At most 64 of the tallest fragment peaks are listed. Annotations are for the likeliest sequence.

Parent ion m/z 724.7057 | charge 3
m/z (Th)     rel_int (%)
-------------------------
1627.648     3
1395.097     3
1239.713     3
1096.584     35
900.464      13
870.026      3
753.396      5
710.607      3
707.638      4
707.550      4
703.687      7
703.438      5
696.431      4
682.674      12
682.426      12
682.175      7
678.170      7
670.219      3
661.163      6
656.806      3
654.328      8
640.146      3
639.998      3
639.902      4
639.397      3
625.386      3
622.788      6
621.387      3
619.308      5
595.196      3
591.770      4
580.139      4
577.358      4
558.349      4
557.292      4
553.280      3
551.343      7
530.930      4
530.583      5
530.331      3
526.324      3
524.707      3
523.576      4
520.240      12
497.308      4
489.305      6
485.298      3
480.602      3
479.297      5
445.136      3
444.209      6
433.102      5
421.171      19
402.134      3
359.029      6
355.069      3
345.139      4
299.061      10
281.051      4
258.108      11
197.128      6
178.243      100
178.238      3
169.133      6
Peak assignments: 553.280 (y(4)+), 654.328 (y(5)+), 753.396 (y(6)+), 900.464 (y(7)+), 1096.584 (y(9)+), 258.108 (b(2)+), 421.171 (b(3)+), 520.240 (b(4)+), 619.308 (b(5)+), 345.139 (int TDQ), 444.209 (int VTDQ)
Assignment: [Carbamyl]-DVYVVTDQIPVFVTMFQK
Probability correct: 90%
Formula: C101H154N22O29S
Theoretical neutral mass: 2171.0973 Da
Cleavages seen: 9 of 17
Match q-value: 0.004
Source protein: Transmembrane glycoprotein NMB (GPNMB, Q14956)
Species: Homo sapiens
Measured neutral mass: 2171.095 Da
Order not fixed by the main ion series: D1-V2, T6-I9, P10-V11, M15-K18

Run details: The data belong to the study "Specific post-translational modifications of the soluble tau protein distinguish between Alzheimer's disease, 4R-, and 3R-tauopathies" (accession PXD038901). The sample analysed here came from Homo sapiens. Sample details: material: post mortem brain cortex. Proteins were proteolysed with trypsin. Spectra from Orbitrap Fusion Lumos, fragmentation method HCD.